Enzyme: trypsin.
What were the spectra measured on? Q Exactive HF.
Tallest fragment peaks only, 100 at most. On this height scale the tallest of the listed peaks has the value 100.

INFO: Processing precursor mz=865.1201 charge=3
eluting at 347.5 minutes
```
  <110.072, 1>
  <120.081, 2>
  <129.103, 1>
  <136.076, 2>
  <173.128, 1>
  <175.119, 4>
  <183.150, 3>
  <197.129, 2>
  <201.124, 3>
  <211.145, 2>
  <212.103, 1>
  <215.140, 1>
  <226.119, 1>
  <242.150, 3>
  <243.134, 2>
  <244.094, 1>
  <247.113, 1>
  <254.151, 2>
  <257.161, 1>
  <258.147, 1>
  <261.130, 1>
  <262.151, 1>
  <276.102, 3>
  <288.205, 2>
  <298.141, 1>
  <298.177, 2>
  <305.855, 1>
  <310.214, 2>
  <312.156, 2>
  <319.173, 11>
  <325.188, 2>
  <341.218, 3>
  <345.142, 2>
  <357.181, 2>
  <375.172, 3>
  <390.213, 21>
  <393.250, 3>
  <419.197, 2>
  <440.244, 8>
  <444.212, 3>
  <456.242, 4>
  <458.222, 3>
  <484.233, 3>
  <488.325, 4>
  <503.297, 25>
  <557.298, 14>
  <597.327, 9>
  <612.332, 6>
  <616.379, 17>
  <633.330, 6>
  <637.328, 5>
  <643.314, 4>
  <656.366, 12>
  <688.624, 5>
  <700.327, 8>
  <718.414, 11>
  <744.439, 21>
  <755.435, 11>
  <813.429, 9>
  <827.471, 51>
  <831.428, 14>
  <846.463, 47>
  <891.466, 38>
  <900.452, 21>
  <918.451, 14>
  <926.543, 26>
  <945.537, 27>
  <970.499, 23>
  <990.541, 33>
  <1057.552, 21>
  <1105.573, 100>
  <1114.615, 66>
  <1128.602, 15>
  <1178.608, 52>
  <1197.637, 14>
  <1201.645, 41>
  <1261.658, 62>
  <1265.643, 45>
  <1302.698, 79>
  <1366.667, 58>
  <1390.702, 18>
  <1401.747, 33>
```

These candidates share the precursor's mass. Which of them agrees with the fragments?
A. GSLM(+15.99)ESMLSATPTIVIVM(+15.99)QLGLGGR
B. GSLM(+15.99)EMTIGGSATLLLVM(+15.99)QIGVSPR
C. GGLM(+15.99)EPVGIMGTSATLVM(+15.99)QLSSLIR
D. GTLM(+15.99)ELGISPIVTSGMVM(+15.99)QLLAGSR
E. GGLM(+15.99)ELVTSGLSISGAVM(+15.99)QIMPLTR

Option: D; peptide: GTLM(+15.99)ELGISPIVTSGMVM(+15.99)QLLAGSR. Tally of matched b and y ions: 2 for A, 2 for B, 5 for C, 17 for D and 2 for E.

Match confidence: secure
Peak labels: 175.119 is y1, 262.151 is y2, 319.173 is y3, 390.213 is y4, 503.297 is y5, 616.379 is y6, 744.439 is y7, 891.466 is y8, 990.541 is y9, 1178.608 is y11, 1265.643 is y12, 633.330 is y12++, 1366.667 is y13, 419.197 is b4, 831.428 is b8, 918.451 is b9, 1128.602 is b11, 827.471 is y8-CH4SO, 926.543 is y9-CH4SO, 1201.645 is y12-CH4SO, 1401.747 is y14-CH4SO, 254.151 is b3-H2O, 597.327 is b6-CH4SO, 643.314 is b6-H2O, 700.327 is b7-H2O, 813.429 is b8-H2O, 900.452 is b9-H2O, 242.150 is int(LAG), 258.147 is int(GIS), 276.102 is int(SGM), 298.177 is int(ISP), 310.214 is int(PIV), 375.172 is int(VM(+15.99)Q)